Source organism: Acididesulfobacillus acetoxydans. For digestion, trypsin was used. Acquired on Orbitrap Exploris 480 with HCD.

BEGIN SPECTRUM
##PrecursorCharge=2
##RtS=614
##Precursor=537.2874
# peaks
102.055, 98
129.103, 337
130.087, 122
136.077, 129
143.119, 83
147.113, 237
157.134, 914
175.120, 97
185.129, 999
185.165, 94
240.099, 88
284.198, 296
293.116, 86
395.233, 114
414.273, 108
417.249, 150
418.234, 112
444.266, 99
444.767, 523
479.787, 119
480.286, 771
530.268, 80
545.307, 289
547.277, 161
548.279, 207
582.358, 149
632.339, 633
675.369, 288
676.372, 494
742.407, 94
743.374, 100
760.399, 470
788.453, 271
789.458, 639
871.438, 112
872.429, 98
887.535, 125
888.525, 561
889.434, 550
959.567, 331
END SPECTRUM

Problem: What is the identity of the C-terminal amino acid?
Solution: Arginine, R.

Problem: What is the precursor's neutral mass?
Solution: The m/z less the proton mass (1.00728), all multiplied by 2, is 1072.560 Da.

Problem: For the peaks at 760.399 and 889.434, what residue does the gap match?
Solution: Gap 129.035: glutamate (E), residue mass 129.043.

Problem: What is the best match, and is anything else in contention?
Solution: ALEQSGALER
Confidence: 99%
Could also be: none

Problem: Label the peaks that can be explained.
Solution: 175.120 [y1]; 417.249 [y3]; 545.307 [y5]; 632.339 [y6]; 760.399 [y7]; 889.434 [y8]; 185.129 [b2]; 743.374 [y7-NH3]; 871.438 [y8-H2O]; 157.134 [a2]; 102.055 [immonium E]
Probably mixed in: IAVLKEAAEK/2 at m/z 536.33, with 147.113 [y1]; 284.198 [b3]; 418.234 [y4]; 547.277 [y5]; 675.369 [y6]; 788.453 [y7]